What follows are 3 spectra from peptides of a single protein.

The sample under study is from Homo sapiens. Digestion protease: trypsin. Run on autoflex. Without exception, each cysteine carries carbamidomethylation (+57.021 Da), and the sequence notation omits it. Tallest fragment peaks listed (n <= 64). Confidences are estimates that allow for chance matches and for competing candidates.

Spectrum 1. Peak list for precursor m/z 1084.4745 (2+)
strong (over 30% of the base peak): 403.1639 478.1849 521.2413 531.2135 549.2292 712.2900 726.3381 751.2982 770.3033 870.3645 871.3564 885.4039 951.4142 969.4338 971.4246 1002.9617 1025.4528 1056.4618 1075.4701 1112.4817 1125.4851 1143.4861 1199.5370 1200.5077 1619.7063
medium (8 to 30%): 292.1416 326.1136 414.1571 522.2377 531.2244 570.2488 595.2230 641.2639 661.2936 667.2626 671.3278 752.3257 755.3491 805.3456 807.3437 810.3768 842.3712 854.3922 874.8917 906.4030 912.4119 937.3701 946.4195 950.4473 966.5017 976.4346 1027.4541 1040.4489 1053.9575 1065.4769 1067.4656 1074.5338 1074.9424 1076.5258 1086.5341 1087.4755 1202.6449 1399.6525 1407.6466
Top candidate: DTQGFYGTVSSPDSGVYEMK (almost certain, 99%)
Explained peaks: 549.2292 -> b_5+, 712.2900 -> b_6+, 1112.4817 -> y_10+, 969.4338 -> b_9+, 1056.4618 -> b_10+, 1199.5370 -> y_11+, 870.3645 -> b_8+, 726.3381 -> y_6+, 951.4142 -> b_9-H2O+, 1075.4701 -> prec-H2O++, 751.2982 -> b_7-H2O+, 1125.4851 -> b_11-H2O+, 1025.4528 -> y_9+, 1143.4861 -> b_11+, 1619.7063 -> y_15+, 1399.6525 -> y_13+, 810.3768 -> y_15++, 874.8917 -> y_16-H2O++, 531.2244 -> b_5-H2O+, 570.2488 -> y_4+, 912.4119 -> y_17++, 976.4346 -> y_18++

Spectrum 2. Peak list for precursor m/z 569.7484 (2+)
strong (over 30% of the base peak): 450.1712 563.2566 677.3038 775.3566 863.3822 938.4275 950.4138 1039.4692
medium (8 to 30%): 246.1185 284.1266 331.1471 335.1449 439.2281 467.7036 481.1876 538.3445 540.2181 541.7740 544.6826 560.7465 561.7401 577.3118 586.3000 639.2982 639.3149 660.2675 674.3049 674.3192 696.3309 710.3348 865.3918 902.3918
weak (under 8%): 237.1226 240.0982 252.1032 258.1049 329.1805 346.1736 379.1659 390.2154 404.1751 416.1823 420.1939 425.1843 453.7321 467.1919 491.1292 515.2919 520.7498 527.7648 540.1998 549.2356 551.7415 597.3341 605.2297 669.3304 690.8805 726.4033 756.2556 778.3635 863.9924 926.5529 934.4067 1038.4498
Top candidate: TSSWNLDCR (almost certain, 99%)
Explained peaks: 677.3038 -> y_5+, 863.3822 -> y_6+, 950.4138 -> y_7+, 563.2566 -> y_4+, 450.1712 -> y_3+, 335.1449 -> y_2+, 660.2675 -> y_5-NH3+, 560.7465 -> prec-H2O++, 258.1049 -> b_3-H2O+, 467.1919 -> y_7-NH3++

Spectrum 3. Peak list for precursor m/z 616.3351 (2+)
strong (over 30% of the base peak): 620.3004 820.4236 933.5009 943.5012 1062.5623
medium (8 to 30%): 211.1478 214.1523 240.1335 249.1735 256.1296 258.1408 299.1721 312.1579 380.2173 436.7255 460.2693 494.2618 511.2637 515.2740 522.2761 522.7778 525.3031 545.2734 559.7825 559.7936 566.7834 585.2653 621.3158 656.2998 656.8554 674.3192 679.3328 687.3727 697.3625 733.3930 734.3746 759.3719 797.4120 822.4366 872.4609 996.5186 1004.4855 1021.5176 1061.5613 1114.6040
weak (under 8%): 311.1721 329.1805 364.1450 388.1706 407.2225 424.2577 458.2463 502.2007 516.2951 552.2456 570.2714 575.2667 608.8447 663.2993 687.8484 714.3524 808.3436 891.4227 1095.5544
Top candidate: AVQLSLCLAEK (almost certain, 99%)
Explained peaks: 820.4236 -> y_7+, 933.5009 -> y_8+, 620.3004 -> y_5+, 733.3930 -> y_6+, 299.1721 -> b_3+, 522.7778 -> y_9-NH3++, 1061.5613 -> y_9+, 522.2761 -> y_9-H2O++, 460.2693 -> y_4+, 258.1408 -> y_2-H2O+, 458.2463 -> y_8-H2O++, 329.1805 -> y_3-H2O+

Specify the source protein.
Protein mono-ADP-ribosyltransferase PARP14 (PARP14, Q460N5).